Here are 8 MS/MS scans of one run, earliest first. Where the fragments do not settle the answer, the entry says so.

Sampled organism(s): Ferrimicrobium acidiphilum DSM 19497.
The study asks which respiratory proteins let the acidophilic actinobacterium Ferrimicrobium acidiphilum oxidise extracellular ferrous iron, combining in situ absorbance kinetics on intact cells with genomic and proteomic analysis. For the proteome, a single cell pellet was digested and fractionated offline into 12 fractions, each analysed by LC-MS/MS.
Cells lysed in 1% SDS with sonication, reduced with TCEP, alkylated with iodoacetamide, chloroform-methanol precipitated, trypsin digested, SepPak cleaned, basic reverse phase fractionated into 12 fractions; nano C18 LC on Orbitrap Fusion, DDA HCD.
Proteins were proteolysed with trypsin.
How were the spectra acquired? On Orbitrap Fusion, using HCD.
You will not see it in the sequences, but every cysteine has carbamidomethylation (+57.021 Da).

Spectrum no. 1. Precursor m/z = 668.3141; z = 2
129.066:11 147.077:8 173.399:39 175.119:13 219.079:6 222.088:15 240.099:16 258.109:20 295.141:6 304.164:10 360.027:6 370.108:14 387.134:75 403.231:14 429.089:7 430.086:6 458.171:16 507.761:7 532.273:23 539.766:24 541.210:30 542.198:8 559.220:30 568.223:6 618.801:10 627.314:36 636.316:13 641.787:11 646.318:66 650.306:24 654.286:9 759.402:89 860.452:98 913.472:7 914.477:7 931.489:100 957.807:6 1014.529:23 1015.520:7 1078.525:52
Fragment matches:
y8	931.49
y7	860.45
y6	759.40
b3-H2O	387.13
y5	646.32
y9	1078.53
b5-H2O	559.22
y9^2	539.77
y4	532.27
y9-CH4SO	1014.53
b2	258.11
b4-H2O	458.17
b2-H2O	240.10
y3	403.23
prec-CH4SO^2	636.32
y1	175.12
y2	304.16
y8-H2O iso1	914.48
y8-H2O	913.47
internal M[+15.9949]A	219.08
Peptide: EQM[+15.9949]ATLNEVER 99%
Calculated mass: 1334.6136 Da
Mass error: +0.0 ppm
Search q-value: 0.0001

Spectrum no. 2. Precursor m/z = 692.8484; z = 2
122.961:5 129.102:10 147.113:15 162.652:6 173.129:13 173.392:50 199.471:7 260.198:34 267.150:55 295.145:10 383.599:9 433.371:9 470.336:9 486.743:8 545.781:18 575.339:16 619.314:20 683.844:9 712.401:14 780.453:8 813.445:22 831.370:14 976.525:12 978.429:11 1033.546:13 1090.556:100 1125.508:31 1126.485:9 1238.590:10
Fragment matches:
y10	1090.56
a2	267.15
y2	260.20
b10	1125.51
y7	813.45
y11^2	619.31
y10^2	545.78
y5	575.34
y1	147.11
y6	712.40
y9	1033.55
y8	976.53
b2	295.15
b11	1238.59
y1-H2O	129.10
prec-H2O^2	683.84
Peptide: FFGGYTHSLDLK 99%
Calculated mass: 1383.6823 Da
Mass error: -0.0 ppm
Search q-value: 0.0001

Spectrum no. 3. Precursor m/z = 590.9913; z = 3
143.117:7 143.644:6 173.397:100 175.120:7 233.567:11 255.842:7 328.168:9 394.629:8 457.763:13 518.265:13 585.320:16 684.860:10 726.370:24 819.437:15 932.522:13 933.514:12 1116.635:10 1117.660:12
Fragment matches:
y7	726.37
prec-NH3^3	585.32
b7	819.44
y5	518.27
b8-H2O^2	457.76
b8	932.52
b10	1116.64
y6^2	328.17
y1	175.12
Peptide: REGYLVTLLAHQSGAR 90%
Calculated mass: 1769.9537 Da
Mass error: -0.9 ppm
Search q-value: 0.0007

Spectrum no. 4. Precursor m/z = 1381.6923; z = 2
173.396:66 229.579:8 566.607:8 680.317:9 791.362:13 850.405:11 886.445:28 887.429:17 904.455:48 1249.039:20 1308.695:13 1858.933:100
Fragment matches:
y19	1858.93
b9	904.46
b9-H2O	886.45
b9-NH3	887.43
b8	791.36
y8	850.41
Peptide: AGQASFTQLPPLSGSAQSIAGLACQSSK 60%

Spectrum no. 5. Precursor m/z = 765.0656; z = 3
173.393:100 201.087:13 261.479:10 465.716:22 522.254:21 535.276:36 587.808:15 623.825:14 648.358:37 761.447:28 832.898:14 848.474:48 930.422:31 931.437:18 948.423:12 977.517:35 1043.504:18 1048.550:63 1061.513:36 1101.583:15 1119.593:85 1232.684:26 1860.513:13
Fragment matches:
y11	1119.59
y10	1048.55
y8	848.47
y6	648.36
y5	535.28
b10	1061.51
y9	977.52
b9-H2O	930.42
y7	761.45
y12	1232.68
b10-H2O	1043.50
y11-H2O	1101.58
internal AE	201.09
b9	948.42
Peptide: AM[+15.9949]LANLCASLIAAESILTTDAK 90%
Calculated mass: 2292.1705 Da
Mass error: +1.9 ppm
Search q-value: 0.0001

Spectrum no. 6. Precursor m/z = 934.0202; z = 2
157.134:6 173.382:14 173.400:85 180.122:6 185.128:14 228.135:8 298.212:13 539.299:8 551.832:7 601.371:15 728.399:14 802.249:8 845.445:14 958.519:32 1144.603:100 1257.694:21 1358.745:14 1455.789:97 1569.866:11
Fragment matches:
y9	1144.60
y12	1455.79
y8	958.52
y10	1257.69
y5	601.37
y11	1358.75
y7	845.45
y12^2	728.40
b2	185.13
b3	298.21
internal LN	228.14
a2	157.13
Peptide: LALNPTIWIEDLAIER 99%
Calculated mass: 1866.0251 Da
Mass error: +0.4 ppm
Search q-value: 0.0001

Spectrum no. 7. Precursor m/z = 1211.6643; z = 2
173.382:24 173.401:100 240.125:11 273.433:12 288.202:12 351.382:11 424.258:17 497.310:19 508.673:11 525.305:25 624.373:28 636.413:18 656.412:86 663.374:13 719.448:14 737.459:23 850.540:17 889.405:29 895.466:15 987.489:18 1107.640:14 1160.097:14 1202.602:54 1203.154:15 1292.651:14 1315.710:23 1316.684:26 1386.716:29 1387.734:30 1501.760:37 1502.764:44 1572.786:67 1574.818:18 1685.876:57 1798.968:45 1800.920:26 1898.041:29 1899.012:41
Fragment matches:
y6	656.41
y15	1572.79
y16	1685.88
y11	1202.60
y17	1798.97
y14 iso1	1502.76
y14	1501.76
y13	1386.72
y18	1898.04
b7	624.37
b6	525.31
b8	737.46
y12	1315.71
a6	497.31
internal PVGGI	424.26
b9	850.54
prec-NH3^2	1203.15
b12	1107.64
b8-H2O	719.45
y2	288.20
Peptide: TPVGGIVLLADALSQESDPATVLR 90%
Calculated mass: 2421.3115 Da
Mass error: +1.0 ppm
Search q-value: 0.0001

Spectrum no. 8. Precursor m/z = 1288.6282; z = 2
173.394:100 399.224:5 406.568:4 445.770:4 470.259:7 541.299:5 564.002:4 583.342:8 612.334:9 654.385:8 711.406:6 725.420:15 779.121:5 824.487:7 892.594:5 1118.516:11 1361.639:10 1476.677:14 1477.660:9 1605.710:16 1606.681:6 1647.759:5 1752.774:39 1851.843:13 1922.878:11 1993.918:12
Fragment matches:
y16	1752.77
y15	1605.71
b8	725.42
y14	1476.68
y17	1851.84
y19	1993.92
y18	1922.88
y10	1118.52
y13	1361.64
b7	654.39
b6	583.34
b9	824.49
b5	470.26
b4	399.22
Peptide: VIADAIAAVFEDGSVSELFHGDNLS 90%
Calculated mass: 2575.2442 Da
Mass error: -0.9 ppm
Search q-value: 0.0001